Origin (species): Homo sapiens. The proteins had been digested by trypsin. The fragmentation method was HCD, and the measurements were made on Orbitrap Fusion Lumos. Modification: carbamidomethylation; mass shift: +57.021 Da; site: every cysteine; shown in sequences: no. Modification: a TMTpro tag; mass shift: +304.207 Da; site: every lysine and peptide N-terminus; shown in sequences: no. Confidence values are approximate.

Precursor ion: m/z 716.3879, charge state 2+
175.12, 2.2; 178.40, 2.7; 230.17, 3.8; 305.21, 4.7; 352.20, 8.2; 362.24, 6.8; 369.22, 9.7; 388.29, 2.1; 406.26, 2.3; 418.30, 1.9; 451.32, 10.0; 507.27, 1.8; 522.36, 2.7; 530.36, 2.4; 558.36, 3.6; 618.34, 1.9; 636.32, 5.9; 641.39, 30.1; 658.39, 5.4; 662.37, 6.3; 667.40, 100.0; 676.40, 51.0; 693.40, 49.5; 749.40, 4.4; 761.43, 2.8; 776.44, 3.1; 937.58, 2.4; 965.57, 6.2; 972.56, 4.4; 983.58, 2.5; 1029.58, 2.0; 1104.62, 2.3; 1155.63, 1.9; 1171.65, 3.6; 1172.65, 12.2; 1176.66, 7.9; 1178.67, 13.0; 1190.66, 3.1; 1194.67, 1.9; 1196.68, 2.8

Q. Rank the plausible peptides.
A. GPVT[Phospho]PGGLPPR
Assignment confidence: confident
Other contenders: n/a

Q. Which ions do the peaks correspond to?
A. y1 at 175.12 | y3 at 369.22 | y7 at 693.40 | b1 at 362.24 | b3 at 558.36 | y3-NH3 at 352.20 | y8-H3PO4 at 776.44 | y10-H3PO4 at 972.56 | b4-H3PO4 at 641.39 | b8-H3PO4 at 965.57 | a3 at 530.36 | precursor-H3PO4²⁺ at 667.40 | intact tag at 305.21